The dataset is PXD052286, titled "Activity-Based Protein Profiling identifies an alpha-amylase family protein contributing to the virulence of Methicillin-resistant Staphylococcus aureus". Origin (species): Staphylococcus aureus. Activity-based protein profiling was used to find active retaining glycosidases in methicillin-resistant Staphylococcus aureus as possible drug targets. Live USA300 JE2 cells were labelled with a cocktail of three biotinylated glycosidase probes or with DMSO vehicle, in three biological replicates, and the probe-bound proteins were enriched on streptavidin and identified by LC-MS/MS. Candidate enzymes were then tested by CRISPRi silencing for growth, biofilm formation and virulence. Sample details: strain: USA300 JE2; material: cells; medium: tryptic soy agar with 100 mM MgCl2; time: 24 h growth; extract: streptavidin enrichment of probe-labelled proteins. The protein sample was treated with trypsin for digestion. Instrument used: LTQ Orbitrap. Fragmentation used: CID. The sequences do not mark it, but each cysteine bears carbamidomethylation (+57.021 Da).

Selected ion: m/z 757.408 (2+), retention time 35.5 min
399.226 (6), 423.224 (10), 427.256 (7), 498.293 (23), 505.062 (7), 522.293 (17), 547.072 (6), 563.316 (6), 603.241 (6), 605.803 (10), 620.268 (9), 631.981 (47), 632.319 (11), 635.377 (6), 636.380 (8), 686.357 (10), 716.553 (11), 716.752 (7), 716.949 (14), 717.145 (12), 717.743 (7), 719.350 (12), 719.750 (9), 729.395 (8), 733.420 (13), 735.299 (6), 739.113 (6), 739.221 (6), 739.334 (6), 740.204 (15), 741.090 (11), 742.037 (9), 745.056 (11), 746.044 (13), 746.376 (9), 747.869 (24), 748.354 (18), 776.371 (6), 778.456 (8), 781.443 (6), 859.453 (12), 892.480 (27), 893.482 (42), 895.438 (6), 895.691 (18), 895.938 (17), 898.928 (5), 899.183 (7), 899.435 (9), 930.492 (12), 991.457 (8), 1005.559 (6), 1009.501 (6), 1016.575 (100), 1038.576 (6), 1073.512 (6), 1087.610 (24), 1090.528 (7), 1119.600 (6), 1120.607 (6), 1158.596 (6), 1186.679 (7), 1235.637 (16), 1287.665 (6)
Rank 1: LLEDLAEENGVALK
Reliability: good
Mods: none; Molecular formula: C66H112N16O24; Bonds covered: 5 of 13; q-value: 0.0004; Precursor neutral mass: 1512.801 Da; Order not fixed by the main ion series: E7-K14
Annotation:
399.226 6 unknown
423.224 10 unknown
427.256 7 unknown
498.293 23 unknown
505.062 7 unknown
522.293 17 y(10)++
547.072 6 unknown
563.316 6 unknown
603.241 6 unknown
605.803 10 unknown
620.268 9 unknown
631.981 47 unknown
632.319 11 unknown
635.377 6 unknown
636.380 8 unknown
686.357 10 unknown
716.553 11 unknown
716.752 7 unknown
716.949 14 unknown
717.145 12 unknown
717.743 7 unknown
719.350 12 unknown
719.750 9 unknown
729.395 8 unknown
733.420 13 unknown
735.299 6 unknown
739.113 6 unknown
739.221 6 unknown
739.334 6 unknown
740.204 15 unknown
741.090 11 unknown
742.037 9 unknown
745.056 11 unknown
746.044 13 unknown
746.376 9 unknown
747.869 24 unknown
748.354 18 unknown
776.371 6 unknown
778.456 8 unknown
781.443 6 unknown
859.453 12 y(8)
892.480 27 unknown
893.482 42 unknown
895.438 6 b(8)-H2O
895.691 18 unknown
895.938 17 unknown
898.928 5 unknown
899.183 7 unknown
899.435 9 unknown
930.492 12 y(9)
991.457 8 unknown
1005.559 6 unknown
1009.501 6 b(9)-H2O
1016.575 100 unknown
1038.576 6 unknown
1073.512 6 unknown
1087.610 24 unknown
1090.528 7 unknown
1119.600 6 unknown
1120.607 6 unknown
1158.596 6 y(11)
1186.679 7 unknown
1235.637 16 unknown
1287.665 6 y(12)